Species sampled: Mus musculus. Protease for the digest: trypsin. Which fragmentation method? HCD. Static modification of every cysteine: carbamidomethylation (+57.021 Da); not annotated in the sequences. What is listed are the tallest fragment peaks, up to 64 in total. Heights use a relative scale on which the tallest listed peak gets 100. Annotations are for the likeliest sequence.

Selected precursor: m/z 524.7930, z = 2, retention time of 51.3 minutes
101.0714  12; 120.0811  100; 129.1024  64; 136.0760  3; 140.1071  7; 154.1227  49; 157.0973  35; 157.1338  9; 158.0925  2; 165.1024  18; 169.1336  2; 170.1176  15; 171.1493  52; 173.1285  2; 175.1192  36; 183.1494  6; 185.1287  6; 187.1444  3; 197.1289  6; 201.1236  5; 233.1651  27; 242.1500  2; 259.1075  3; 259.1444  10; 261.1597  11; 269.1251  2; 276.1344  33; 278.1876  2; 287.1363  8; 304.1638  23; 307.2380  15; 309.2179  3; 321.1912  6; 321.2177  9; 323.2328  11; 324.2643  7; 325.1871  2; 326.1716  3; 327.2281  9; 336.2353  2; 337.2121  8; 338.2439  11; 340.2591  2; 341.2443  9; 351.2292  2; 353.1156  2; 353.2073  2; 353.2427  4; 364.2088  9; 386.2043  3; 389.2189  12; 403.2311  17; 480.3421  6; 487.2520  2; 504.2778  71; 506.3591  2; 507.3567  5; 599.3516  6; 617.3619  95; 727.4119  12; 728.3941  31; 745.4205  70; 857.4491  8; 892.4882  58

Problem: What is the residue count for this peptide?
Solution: A total of 8 residues.

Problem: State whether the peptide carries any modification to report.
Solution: No, none.

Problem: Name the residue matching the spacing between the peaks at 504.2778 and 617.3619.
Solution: Here the gap is 113.0841, a match for leucine or isoleucine (L/I) with its residue mass of 113.0841.

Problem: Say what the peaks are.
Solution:
175.1192 → y1
304.1638 → y2
504.2778 → b4
617.3619 → b5
745.4205 → b6
158.0925 → y1-NH3
287.1363 → y2-NH3
487.2520 → b4-NH3
599.3516 → b5-H2O
727.4119 → b6-H2O
728.3941 → b6-NH3
364.2088 → b6-H2O^2+
857.4491 → b7-NH3
233.1651 → internal FI-CO
242.1500 → internal IQ
261.1597 → internal FI
389.2189 → internal FIQ
101.0714 → imm. Q
120.0811 → imm. F

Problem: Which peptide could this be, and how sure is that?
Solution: KEVFIQER
Certainty: very likely
Not ruled out: none in contention

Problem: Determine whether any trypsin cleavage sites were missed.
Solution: Count: 1. Location: after K1.

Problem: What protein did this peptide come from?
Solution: Cortactin-binding protein 2 (Cttnbp2, B9EJA2), residues 67 to 74.